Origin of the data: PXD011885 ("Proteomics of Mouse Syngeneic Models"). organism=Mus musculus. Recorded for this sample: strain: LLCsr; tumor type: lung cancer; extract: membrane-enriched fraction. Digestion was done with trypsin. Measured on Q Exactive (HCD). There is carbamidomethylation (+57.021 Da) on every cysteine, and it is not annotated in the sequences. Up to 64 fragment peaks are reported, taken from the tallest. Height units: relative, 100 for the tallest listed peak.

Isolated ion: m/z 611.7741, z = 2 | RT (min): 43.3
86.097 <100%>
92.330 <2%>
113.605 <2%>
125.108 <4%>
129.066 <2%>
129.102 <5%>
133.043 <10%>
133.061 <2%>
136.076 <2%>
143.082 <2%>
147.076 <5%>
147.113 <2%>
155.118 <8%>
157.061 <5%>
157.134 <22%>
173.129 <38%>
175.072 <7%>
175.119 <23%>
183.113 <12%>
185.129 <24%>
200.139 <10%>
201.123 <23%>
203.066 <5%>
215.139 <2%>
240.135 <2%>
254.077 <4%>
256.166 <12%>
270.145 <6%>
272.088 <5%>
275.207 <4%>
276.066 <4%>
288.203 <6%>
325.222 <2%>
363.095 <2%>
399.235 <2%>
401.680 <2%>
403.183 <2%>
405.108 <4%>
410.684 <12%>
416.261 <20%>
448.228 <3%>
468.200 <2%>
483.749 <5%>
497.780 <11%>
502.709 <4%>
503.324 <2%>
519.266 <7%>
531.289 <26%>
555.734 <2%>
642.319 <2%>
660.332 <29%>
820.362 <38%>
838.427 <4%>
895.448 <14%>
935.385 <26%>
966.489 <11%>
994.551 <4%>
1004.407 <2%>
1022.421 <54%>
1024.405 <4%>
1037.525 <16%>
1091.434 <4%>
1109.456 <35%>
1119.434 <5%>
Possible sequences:
* LSSDCEDQIR, confident, 99%
Modifications: only the fixed ones | Monoisotopic mass: 1221.5296 Da | Share of listed intensity explained: 71% | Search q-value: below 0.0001 | Protein's organism: Mus musculus | Neutral mass: 1221.534 Da | Residues the ladder does not order: none
What each peak is: Imm-L/I = 86.097, Imm-C(cam) = 133.043, int(SS-28) = 147.076, int(SS-18) = 157.061, a2 = 173.129, int(SS) = 175.072, y1 = 175.119, b2-18 = 183.113, b2 = 201.123, int(SD) = 203.066, b3-18 = 270.145, int(DC) = 276.066, y2 = 288.203, int(SDC) = 363.095, y3-17 = 399.235, y6-18^2 = 401.680, b4 = 403.183, int(DCE) = 405.108, y6^2 = 410.684, y3 = 416.261, y7^2 = 468.200, y8-18^2 = 502.709, y4 = 531.289, y5-18 = 642.319, y5 = 660.332, y6 = 820.362, y7 = 935.385, y8-18 = 1004.407, y8 = 1022.421, y9-18 = 1091.434, y9 = 1109.456